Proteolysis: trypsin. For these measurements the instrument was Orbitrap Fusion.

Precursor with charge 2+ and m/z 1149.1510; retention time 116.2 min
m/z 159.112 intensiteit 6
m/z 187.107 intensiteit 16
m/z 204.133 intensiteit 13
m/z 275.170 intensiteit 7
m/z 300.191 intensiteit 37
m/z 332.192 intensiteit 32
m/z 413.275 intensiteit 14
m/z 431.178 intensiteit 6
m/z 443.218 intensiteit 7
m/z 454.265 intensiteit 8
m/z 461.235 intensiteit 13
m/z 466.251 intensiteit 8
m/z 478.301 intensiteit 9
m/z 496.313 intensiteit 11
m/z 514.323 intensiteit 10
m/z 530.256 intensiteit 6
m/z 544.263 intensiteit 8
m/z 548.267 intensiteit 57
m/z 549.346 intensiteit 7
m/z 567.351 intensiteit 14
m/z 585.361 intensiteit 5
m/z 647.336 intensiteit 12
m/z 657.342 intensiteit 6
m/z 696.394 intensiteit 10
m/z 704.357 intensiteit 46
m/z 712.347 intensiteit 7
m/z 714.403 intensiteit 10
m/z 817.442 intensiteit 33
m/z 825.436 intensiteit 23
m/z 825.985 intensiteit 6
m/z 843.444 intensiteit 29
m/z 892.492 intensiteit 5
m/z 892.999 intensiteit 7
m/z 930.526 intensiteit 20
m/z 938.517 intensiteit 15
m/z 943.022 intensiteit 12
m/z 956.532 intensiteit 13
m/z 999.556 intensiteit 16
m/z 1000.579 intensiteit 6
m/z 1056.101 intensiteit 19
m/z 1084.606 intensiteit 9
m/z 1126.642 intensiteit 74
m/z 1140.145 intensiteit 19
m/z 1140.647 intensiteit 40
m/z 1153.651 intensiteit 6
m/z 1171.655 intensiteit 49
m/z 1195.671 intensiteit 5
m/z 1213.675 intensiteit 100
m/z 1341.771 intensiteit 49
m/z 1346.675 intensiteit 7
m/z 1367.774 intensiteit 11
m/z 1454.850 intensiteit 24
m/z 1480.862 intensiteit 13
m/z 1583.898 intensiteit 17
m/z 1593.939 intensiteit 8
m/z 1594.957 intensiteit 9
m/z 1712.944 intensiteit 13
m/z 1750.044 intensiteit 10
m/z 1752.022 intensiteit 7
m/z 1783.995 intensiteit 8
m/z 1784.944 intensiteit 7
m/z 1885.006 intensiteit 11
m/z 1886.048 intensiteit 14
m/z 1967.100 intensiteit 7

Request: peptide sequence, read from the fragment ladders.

Precursor record: m/z 1149.1510 | charge 2+ | neutral mass 2296.287 Da.

y series, read from the C-terminus, beginning at water plus a proton (19.018):
y2 204.133: +185.115 = a gap (could be G + K, in either order)
y3 275.170: +71.037 = A
y4 332.192: +57.022 = G
y5 461.235: +129.043 = E
y6 548.267: +87.032 = S
y7 647.336: +99.069 = V
y8 704.357: +57.021 = G
y9 817.442: +113.085 = L/I
y10 930.526: +113.084 = L/I
y12 1126.642: +196.116 = a gap (could be P + V, in either order)
y13 1213.675: +87.033 = S
y14 1341.771: +128.096 = K
y15 1454.850: +113.079 = L/I
y16 1583.898: +129.048 = E
y17 1712.944: +129.046 = E
MH+ - last y ion: 584.35 = an unassigned stretch

Take a proton (1.007) as the start and read the b series from the N-terminus:
b2 187.107: +186.100 = a gap (could be S + V, in either order)
b3 300.191: +113.084 = L/I
b4 413.275: +113.084 = L/I
b5 514.323: +101.048 = T
b6 585.361: +71.038 = A
b7 714.403: +129.042 = E
b8 843.444: +129.041 = E
b9 956.532: +113.088 = L/I
b11 1171.655: +215.123 = a gap (could be K + S, in either order)
b13 1367.774: +196.119 = a gap (could be P + V, in either order)
b14 1480.862: +113.088 = L/I
b15 1593.939: +113.077 = L/I
b? 1750.044: +156.105 = a gap (could be R, or G + V, in either order)

Result: <186.100>LLTAEELKS<196.119>LLGVSEGA<185.115>, incomplete where a mass is shown. Read L as L or I.

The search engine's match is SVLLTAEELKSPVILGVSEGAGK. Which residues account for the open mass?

186.100: SV, 186.100 by calculation
196.119: PV, 196.121 by calculation
185.115: GK, 185.116 by calculation
Its calculated mass is 2296.289 Da, and the precursor gives 2296.287.

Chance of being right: 99%
Peaks accounted for:
- 159.112: a2
- 187.107: b2
- 204.133: y2
- 275.170: y3
- 300.191: b3
- 332.192: y4
- 413.275: b4
- 431.178: internal-TAEE
- 461.235: y5
- 496.313: b5-H2O
- 514.323: b5
- 530.256: y6-H2O
- 548.267: y6
- 567.351: b6-H2O
- 585.361: b6
- 647.336: y7
- 696.394: b7-H2O
- 704.357: y8
- 714.403: b7
- 817.442: y9
- 825.436: b8-H2O
- 825.985: b16²⁺
- 843.444: b8
- 892.492: y18²⁺
- 892.999: y18²⁺ M+1
- 930.526: y10
- 938.517: b9-H2O
- 943.022: y19²⁺
- 956.532: b9
- 999.556: y20²⁺
- 1056.101: y21²⁺
- 1126.642: y12
- 1140.145: parent-H2O²⁺
- 1140.647: parent-NH3²⁺
- 1153.651: b11-H2O
- 1171.655: b11
- 1195.671: y13-H2O
- 1213.675: y13
- 1341.771: y14
- 1367.774: b13
- 1454.850: y15
- 1480.862: b14
- 1583.898: y16
- 1593.939: b15
- 1712.944: y17
- 1750.044: b17